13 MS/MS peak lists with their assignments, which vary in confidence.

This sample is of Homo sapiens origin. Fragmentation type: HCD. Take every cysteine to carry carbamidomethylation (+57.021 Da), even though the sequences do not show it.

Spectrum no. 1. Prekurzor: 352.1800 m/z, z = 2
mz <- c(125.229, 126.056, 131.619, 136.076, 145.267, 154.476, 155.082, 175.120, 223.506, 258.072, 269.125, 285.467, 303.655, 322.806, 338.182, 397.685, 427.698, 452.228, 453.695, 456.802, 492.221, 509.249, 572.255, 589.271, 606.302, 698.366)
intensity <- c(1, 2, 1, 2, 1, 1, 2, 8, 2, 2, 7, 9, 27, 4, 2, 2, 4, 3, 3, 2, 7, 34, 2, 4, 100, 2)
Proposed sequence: PPGNYR
Est. probability: 90%
Competing matches: none
Calculated mass: 702.3449 Da
Interpreted peaks: 136.08: Y immonium | 155.08: int(PG) | 175.12: y1 | 269.13: int(PGN) | 303.66: y5(2+) | 338.18: y2 | 452.23: y3 | 492.22: y4-17 | 509.25: y4 | 589.27: y5-17 | 606.30: y5

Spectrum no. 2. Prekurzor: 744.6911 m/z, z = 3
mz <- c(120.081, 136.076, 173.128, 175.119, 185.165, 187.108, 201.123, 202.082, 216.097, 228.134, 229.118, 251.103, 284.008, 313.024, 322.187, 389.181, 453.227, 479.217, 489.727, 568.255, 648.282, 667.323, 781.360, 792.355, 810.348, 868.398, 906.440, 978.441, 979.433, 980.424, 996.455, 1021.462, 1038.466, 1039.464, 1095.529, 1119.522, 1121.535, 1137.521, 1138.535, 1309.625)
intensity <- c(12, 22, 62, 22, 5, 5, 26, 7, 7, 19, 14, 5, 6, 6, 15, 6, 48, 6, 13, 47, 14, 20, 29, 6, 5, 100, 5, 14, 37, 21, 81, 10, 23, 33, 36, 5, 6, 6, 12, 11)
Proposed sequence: SLGSSQSYLDVVQSNVDMFR
Est. probability: 99%
Competing matches: none
Calculated mass: 2231.0528 Da
Interpreted peaks: 120.08: F immonium | 136.08: Y immonium | 173.13: a2 | 175.12: y1 | 201.12: b2 | 202.08: int(SN) | 216.10: int(SQ) | 228.13: int(VQ) | 229.12: int(LD) | 251.10: int(SY) | 322.19: y2 | 453.23: y3 | 479.22: int(SYLD) | 489.73: y8-18(2+) | 568.26: y4 | 667.32: y5 | 781.36: y6 | 792.36: b8-18 | 868.40: y7 | 978.44: y8-18 | 979.43: y8-17 | 996.46: y8 | 1038.47: b10 | 1095.53: y9 | 1119.52: b11-18 | 1309.63: y11

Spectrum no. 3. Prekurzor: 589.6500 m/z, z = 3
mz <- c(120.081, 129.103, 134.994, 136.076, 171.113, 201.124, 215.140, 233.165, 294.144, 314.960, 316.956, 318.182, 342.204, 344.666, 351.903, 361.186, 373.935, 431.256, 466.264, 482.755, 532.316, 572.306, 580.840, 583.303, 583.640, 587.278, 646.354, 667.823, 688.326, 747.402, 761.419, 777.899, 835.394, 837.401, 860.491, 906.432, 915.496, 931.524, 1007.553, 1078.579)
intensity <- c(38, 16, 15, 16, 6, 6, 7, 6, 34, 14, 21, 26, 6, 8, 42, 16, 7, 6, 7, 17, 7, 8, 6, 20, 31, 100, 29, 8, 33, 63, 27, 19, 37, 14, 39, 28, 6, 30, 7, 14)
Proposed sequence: [+42.0106]-SFQGKVAFITGGGTGLGK
Est. probability: 90%
Competing matches: none
Calculated mass: 1765.9363 Da
Interpreted peaks: 120.08: F immonium | 129.10: y1-18 | 318.18: int(VAF) | 532.32: y6 | 572.31: y7-17 | 583.64: precursor-18(3+) | 646.35: y8 | 747.40: y9 | 860.49: y10 | 1007.55: y11 | 1078.58: y12

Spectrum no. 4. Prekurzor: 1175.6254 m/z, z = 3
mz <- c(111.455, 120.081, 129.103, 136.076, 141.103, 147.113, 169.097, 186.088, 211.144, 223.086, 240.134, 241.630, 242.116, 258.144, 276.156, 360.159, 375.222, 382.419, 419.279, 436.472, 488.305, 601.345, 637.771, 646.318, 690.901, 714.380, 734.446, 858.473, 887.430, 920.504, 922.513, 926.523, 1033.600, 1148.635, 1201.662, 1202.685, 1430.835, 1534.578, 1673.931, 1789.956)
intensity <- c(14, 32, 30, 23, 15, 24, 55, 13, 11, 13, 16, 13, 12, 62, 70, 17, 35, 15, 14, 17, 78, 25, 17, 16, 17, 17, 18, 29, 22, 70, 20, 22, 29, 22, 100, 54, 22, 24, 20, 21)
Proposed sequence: ALYGSATLVALSTGQGVDLFMLDPALGEFVLVEK
Est. probability: 60%
Competing matches: none
Interpreted peaks: 120.08: F immonium | 129.10: y1-18 | 136.08: Y immonium | 141.10: int(PA-28) | 147.11: y1 | 169.10: int(PA) | 186.09: int(GQ) | 258.14: y2-18 | 276.16: y2 | 360.16: int(MLD) | 375.22: y3 | 488.31: y4 | 601.35: y11(2+) | 646.32: b7-18 | 734.45: y6 | 858.47: b9-18 | 920.50: y8 | 1033.60: y9 | 1201.66: y11

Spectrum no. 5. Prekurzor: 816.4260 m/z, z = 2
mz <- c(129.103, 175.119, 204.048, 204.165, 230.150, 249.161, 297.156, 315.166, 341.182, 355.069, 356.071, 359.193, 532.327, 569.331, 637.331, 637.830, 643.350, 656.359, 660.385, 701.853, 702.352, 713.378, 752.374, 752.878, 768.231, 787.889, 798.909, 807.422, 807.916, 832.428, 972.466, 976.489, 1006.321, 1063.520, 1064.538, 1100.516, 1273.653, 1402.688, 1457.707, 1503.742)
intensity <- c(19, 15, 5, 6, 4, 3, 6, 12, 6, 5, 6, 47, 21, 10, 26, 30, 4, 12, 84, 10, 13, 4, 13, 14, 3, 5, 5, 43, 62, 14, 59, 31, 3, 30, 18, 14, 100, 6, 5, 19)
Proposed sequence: KTEPLSGSGDQPLFR
Est. probability: 99%
Competing matches: none
Calculated mass: 1630.8315 Da
Interpreted peaks: 175.12: y1 | 230.15: b2 | 341.18: b3-18 | 359.19: b3 | 532.33: y4 | 569.33: b5 | 637.33: y12(2+) | 637.83: y12(2+) M+1 | 643.35: y5-17 | 656.36: b6 | 660.39: y5 | 701.85: y13(2+) | 702.35: y13(2+) M+1 | 713.38: b7 | 752.37: y14(2+) | 752.88: y14(2+) M+1 | 807.42: precursor-18(2+) | 807.92: precursor-17(2+) | 832.43: y7 | 972.47: b10 | 976.49: y9 | 1063.52: y10 | 1100.52: b11 | 1273.65: y12 | 1402.69: y13 | 1503.74: y14

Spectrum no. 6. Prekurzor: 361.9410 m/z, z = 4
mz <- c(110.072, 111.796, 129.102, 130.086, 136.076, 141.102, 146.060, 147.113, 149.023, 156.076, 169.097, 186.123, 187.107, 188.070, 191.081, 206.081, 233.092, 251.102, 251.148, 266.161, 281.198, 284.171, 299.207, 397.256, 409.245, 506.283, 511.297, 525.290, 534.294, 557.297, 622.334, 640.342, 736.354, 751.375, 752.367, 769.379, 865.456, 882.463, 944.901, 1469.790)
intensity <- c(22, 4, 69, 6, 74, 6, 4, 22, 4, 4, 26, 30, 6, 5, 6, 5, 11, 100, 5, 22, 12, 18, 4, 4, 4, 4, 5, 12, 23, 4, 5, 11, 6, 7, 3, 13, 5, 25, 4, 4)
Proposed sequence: VDYGKLEENLHK
Est. probability: 99%
Competing matches: none
Calculated mass: 1443.7358 Da
Interpreted peaks: 110.07: H immonium | 129.10: y1-18 | 130.09: y1-17 | 136.08: Y immonium | 147.11: y1 | 186.12: int(GK) | 187.11: a2 | 251.15: int(LH) | 266.16: y2-18 | 284.17: y2 | 299.21: int(GKL) | 397.26: y3 | 511.30: y4 | 525.29: y9-18(2+) | 534.29: y9(2+) | 622.33: y5-18 | 640.34: y5 | 751.38: y6-18 | 752.37: y6-17 | 769.38: y6 | 882.46: y7

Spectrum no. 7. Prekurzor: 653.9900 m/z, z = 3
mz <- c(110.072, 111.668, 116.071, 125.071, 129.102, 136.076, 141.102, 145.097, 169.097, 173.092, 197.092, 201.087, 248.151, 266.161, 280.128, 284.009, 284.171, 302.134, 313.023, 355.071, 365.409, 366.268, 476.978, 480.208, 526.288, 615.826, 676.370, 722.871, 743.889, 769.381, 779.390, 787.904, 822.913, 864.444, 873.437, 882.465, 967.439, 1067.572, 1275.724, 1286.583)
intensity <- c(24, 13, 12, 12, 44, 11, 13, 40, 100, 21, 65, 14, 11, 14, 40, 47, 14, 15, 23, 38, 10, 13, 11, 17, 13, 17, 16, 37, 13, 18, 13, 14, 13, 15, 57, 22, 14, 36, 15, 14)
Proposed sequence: [+42.0106]-TATAEVDYGKLEENLHK
Est. probability: 99%
Competing matches: none
Calculated mass: 1958.9585 Da
Interpreted peaks: 110.07: H immonium | 116.07: a1 | 129.10: y1-18 | 136.08: Y immonium | 197.09: b2-18 | 266.16: y2-18 | 284.17: y2 | 302.13: int(TAE) | 615.83: y10(2+) | 722.87: y12(2+) | 769.38: y6 | 822.91: y14(2+) | 873.44: y15(2+) | 882.47: y7 | 1067.57: y9

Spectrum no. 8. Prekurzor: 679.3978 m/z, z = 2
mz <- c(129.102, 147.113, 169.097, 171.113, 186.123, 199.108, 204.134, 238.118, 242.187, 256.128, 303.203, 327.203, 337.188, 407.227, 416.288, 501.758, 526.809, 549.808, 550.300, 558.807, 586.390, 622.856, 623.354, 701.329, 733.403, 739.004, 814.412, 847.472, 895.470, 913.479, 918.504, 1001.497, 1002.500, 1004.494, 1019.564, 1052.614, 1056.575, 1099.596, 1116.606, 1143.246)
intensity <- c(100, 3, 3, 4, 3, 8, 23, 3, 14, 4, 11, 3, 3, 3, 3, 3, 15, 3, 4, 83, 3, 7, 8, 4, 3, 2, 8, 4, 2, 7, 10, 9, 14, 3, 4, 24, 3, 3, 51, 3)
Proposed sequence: LKPTANM[+15.9949]GILVGK
Est. probability: 99%
Competing matches: none
Calculated mass: 1356.7799 Da
Interpreted peaks: 129.10: y1-18 | 147.11: y1 | 171.11: int(GI) | 186.12: y2-18 | 199.11: int(PT) | 204.13: y2 | 242.19: b2 | 303.20: y3 | 327.20: int(KPT) | 416.29: y4 | 526.81: y11-64(2+) | 549.81: y11-18(2+) | 550.30: y11-17(2+) | 558.81: y11(2+) | 586.39: y6 | 622.86: y12(2+) | 623.35: y12(2+) M+1 | 847.47: y8 | 918.50: y9 | 1019.56: y10 | 1052.61: y11-64 | 1099.60: y11-17 | 1116.61: y11

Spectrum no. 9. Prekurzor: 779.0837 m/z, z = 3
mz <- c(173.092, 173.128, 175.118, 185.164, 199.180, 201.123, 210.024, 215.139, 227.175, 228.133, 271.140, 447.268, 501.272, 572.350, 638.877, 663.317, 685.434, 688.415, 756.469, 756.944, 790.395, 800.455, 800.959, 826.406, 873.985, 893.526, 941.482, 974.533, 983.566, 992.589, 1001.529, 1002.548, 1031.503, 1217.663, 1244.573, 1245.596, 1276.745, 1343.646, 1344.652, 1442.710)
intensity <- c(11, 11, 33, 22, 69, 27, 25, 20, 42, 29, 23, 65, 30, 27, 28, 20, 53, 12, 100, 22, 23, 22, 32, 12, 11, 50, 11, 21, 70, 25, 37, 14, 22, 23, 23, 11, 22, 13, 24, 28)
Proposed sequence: [-17.0265]-QYLNSFSHVGAGVVHAINAIVR
Est. probability: 99%
Competing matches: none
Calculated mass: 2334.2233 Da
Interpreted peaks: 175.12: y1 | 228.13: int(LN) | 447.27: y8(2+) | 572.35: y5 | 638.88: y13(2+) | 663.32: b13-18(2+) | 685.43: y6 | 688.42: y14(2+) | 756.47: y7 | 756.94: y15(2+) | 790.40: b15(2+) | 800.46: y16(2+) | 800.96: y16(2+) M+1 | 873.99: y17(2+) | 893.53: y8 | 974.53: y19(2+) | 992.59: y9 | 1244.57: b12 | 1276.75: y13 | 1343.65: b13 | 1442.71: b14

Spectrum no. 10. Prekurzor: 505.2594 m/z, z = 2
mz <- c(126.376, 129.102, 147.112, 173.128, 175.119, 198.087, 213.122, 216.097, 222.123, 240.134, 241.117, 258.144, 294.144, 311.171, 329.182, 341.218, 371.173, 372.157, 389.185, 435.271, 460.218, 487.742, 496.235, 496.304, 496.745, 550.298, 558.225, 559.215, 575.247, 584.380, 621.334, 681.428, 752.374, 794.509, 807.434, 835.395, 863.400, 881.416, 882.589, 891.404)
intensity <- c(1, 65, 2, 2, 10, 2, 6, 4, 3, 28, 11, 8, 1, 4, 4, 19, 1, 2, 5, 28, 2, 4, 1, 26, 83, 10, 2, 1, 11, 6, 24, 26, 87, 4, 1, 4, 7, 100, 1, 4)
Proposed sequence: KEMADFLR
Est. probability: 99%
Competing matches: none
Calculated mass: 1008.5063 Da
Interpreted peaks: 175.12: y1 | 240.13: b2-18 | 241.12: b2-17 | 258.14: b2 | 311.17: y5(2+) | 371.17: b3-18 | 372.16: b3-17 | 389.19: b3 | 435.27: y3 | 460.22: b4 | 496.75: precursor-17(2+) | 550.30: y4 | 558.23: b5-17 | 575.25: b5 | 621.33: y5 | 752.37: y6 | 835.40: b7 | 863.40: y7-18 | 881.42: y7

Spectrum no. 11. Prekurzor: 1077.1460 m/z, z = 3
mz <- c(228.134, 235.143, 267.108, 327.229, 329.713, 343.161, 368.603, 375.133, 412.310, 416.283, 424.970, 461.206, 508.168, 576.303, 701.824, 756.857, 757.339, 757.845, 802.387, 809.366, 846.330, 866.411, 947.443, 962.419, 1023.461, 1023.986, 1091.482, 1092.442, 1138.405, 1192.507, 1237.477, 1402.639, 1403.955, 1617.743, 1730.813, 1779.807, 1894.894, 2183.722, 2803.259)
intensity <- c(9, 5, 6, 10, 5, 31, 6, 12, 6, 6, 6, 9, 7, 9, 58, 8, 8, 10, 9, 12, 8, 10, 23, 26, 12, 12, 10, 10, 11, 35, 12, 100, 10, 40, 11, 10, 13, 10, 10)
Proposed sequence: INDYDNQCDVVYISQPITECHFENQK
Est. probability: 90%
Competing matches: none
Calculated mass: 3228.4128 Da
Interpreted peaks: 228.13: b2 | 343.16: b3 | 375.13: int(CDV) | 508.17: int(NDYD) | 701.82: y11(2+) | 756.86: y12-18(2+) | 757.34: y12-17(2+) | 757.85: y12-17(2+) M+1 | 802.39: y6 | 809.37: y13(2+) | 846.33: b7-17 | 947.44: y15(2+) | 962.42: y7 | 1138.41: b9 | 1192.51: y9 | 1237.48: b10 | 1402.64: y11 | 1617.74: y13 | 1730.81: y14

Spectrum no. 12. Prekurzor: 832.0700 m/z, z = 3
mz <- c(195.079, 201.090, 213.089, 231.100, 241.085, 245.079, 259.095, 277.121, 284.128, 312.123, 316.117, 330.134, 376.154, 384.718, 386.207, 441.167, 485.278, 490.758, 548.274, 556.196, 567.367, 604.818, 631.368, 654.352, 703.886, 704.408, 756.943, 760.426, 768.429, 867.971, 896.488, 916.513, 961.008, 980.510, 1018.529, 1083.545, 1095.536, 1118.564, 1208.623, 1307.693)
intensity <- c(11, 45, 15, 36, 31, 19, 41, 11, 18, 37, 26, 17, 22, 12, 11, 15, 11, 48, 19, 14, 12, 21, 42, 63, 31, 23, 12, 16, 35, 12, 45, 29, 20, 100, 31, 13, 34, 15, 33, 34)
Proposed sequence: EEAEDEGSQLVVLDPDHPLM[+15.9949]VR
Est. probability: 99%
Competing matches: none
Calculated mass: 2493.1693 Da
Interpreted peaks: 201.09: int(EA) | 213.09: int(DP) | 231.10: a2 | 241.09: b2-18 | 245.08: int(ED) | 259.10: b2 | 312.12: b3-18 | 316.12: int(AED) | 330.13: b3 | 384.72: y6(2+) | 386.21: int(GSQL) | 441.17: b4-18 | 490.76: y8(2+) | 548.27: y9(2+) | 556.20: b5-18 | 567.37: y5-64 | 604.82: y10(2+) | 631.37: y5 | 654.35: y11(2+) | 703.89: y12(2+) | 760.43: y13(2+) | 768.43: y6 | 867.97: y15(2+) | 896.49: y16(2+) | 916.51: y8-64 | 961.01: y17(2+) | 980.51: y8 | 1018.53: y18(2+) | 1095.54: y9 | 1118.56: y20(2+) | 1208.62: y10 | 1307.69: y11

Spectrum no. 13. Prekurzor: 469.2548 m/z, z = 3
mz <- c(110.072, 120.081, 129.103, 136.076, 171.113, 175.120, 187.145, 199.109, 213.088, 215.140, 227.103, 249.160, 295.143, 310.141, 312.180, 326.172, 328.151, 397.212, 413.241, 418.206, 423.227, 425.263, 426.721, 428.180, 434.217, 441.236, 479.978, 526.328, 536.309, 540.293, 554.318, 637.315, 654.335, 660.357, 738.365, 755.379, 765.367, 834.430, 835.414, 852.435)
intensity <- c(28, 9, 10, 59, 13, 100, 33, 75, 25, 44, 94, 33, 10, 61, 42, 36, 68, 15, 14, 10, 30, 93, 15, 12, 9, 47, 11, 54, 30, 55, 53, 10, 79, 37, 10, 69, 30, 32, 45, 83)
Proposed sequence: PETLLPTNDIHR
Est. probability: 99%
Competing matches: none
Calculated mass: 1404.7361 Da
Interpreted peaks: 110.07: H immonium | 175.12: y1 | 187.15: int(TL-28) | 199.11: a2 | 215.14: int(TL) | 227.10: b2 | 310.14: b3-18 | 312.18: y2 | 328.15: b3 | 413.24: a4 | 418.21: y7-17(2+) | 423.23: b4-18 | 425.26: y3 | 426.72: y7(2+) | 428.18: int(PTND) | 441.24: b4 | 526.33: a5 | 536.31: b5-18 | 540.29: y4 | 554.32: b5 | 654.34: y5 | 755.38: y6 | 834.43: y7-18 | 835.41: y7-17 | 852.44: y7